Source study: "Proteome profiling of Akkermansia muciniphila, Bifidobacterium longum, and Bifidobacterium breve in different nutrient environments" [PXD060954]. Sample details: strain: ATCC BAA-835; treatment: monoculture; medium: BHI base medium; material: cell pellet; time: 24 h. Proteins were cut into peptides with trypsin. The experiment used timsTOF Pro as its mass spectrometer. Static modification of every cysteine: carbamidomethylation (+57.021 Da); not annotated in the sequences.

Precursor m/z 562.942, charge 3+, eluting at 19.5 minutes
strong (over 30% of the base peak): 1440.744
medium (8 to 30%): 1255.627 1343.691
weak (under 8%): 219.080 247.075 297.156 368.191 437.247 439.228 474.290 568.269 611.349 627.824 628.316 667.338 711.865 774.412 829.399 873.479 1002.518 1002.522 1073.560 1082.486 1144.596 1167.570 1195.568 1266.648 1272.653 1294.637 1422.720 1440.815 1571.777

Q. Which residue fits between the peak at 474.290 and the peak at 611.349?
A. The gap is 137.059, which matches histidine (H), residue mass 137.059.

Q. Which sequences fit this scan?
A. DMPAQAAEVYHDLVK, probability 0.99

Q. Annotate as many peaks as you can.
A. 474.290 is y(4), 611.349 is y(5), 774.412 is y(6), 873.479 is y(7), 437.247 is y(7) 2+, 1002.522 is y(8), 1073.560 is y(9), 1144.596 is y(10), 1272.653 is y(11), 1343.691 is y(12), 1440.744 is y(13), 1571.777 is y(14), 247.075 is b(2), 1255.627 is y(11)-NH3, 627.824 is y(11)-H2O 2+, 628.316 is y(11)-NH3 2+, 711.865 is y(13)-H2O 2+, 219.080 is a(2), 297.156 is PAQ internal, 368.191 is PAQA internal, 439.228 is PAQAA internal, 568.269 is PAQAAE internal

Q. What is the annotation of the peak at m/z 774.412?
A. The annotation at m/z 774.412 is y(6), which stands for the last 6 residues (YHDLVK), charge 1+.

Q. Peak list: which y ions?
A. y4, y5, y6, y7, y8, y9, y10, y11, y12, y13 and y14.

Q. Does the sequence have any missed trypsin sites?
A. None were missed.